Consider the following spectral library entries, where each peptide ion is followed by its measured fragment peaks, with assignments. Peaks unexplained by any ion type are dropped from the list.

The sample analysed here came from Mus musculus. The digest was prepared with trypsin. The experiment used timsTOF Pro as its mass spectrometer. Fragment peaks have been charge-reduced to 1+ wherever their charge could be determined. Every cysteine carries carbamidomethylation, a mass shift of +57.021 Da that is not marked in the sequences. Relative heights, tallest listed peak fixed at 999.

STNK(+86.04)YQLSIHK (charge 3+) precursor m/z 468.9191
m/z 1404.748 intensiteit 999 precursor,
m/z 1216.664 intensiteit 335 y9,
m/z 597.370 intensiteit 141 y5,
m/z 725.429 intensiteit 115 y6,
m/z 1317.715 intensiteit 98 y10,
m/z 1102.630 intensiteit 70 y8,
m/z 517.261 intensiteit 53 b4,
m/z 888.494 intensiteit 50 y7,
m/z 708.400 intensiteit 48 y6-NH3,
m/z 1199.638 intensiteit 47 y9-NH3,
m/z 499.249 intensiteit 45 b4-H2O,
m/z 790.367 intensiteit 44 b6-H2O,
m/z 484.284 intensiteit 39 y4,
m/z 659.360 intensiteit 27 y10++,
m/z 1299.700 intensiteit 22 y10-H2O,
m/z 285.117 intensiteit 22 b3-H2O,
m/z 340.666 intensiteit 21 b5++
How sure: 0.90

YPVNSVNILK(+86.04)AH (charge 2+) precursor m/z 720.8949
m/z 1440.780 intensiteit 999 precursor,
m/z 1277.721 intensiteit 70 y11,
m/z 1081.592 intensiteit 40 y9,
m/z 967.550 intensiteit 31 y8,
m/z 781.457 intensiteit 30 y6,
m/z 1000.539 intensiteit 13 b9,
m/z 554.328 intensiteit 13 y4,
m/z 887.463 intensiteit 10 b8
How sure: 0.90

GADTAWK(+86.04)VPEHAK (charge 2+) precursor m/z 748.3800
m/z 1495.755 intensiteit 999 precursor,
m/z 894.504 intensiteit 181 y7,
m/z 581.300 intensiteit 175 y5,
m/z 680.370 intensiteit 97 y6,
m/z 816.386 intensiteit 56 b7,
m/z 602.254 intensiteit 52 b6,
m/z 684.352 intensiteit 34 y11++,
m/z 398.169 intensiteit 32 b5-H2O,
m/z 416.178 intensiteit 32 b5,
m/z 1151.629 intensiteit 29 y9,
m/z 662.365 intensiteit 27 y6-H2O,
m/z 345.137 intensiteit 25 b4
How sure: 0.90